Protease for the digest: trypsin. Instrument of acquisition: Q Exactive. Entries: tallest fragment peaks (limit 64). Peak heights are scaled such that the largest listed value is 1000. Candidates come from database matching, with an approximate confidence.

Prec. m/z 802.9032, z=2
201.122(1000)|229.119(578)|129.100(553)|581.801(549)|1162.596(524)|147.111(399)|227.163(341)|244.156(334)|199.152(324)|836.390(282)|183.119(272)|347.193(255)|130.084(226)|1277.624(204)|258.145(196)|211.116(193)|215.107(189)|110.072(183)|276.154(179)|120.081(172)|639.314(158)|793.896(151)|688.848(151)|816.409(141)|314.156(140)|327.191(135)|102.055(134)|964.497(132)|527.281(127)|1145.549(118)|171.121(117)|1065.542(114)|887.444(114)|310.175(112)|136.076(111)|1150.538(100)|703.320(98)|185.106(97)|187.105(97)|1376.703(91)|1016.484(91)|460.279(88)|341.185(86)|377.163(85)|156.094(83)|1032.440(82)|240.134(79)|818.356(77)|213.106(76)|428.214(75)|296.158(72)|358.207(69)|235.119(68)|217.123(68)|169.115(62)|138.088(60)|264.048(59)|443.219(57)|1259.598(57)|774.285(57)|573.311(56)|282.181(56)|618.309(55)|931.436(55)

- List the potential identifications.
  EVVDPTKC(mmts)NLLAEK - 99%

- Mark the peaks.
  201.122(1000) a2|229.119(578) b2|129.100(553) ?|581.801(549) y10(2+)|1162.596(524) y10|147.111(399) y1|227.163(341) ?|244.156(334) ?|199.152(324) ?|836.390(282) y7|183.119(272) ?|347.193(255) y3|130.084(226) y1-NH3|1277.624(204) y11|258.145(196) y2-H2O|211.116(193) ?|215.107(189) ?|110.072(183) ?|276.154(179) y2|120.081(172) ?|639.314(158) y11(2+)|793.896(151) precursor-H2O(2+)|688.848(151) y12(2+)|816.409(141) ?|314.156(140) ?|327.191(135) ?|102.055(134) a1|964.497(132) y8|527.281(127) ?|1145.549(118) b10|171.121(117) ?|1065.542(114) y9|887.444(114) ?|310.175(112) b3-H2O|136.076(111) ?|1150.538(100) ?|703.320(98) ?|185.106(97) ?|187.105(97) ?|1376.703(91) y12|1016.484(91) ?|460.279(88) y4|341.185(86) ?|377.163(85) ?|156.094(83) ?|1032.440(82) b9|240.134(79) ?|818.356(77) ?|213.106(76) ?|428.214(75) ?|296.158(72) ?|358.207(69) ?|235.119(68) ?|217.123(68) ?|169.115(62) ?|138.088(60) ?|264.048(59) int C(mmts)N|443.219(57) b4|1259.598(57) y11-H2O|774.285(57) ?|573.311(56) ?|282.181(56) ?|618.309(55) ?|931.436(55) ?

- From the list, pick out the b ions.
  b2, b4, b9 and b10.

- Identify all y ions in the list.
  y1, y2, y3, y4, y7, y8, y9, y10, y11 and y12.

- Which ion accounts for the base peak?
  m/z 201.122 is labelled a2, which refers to the first 2 residues (EV), charge 1+, minus CO.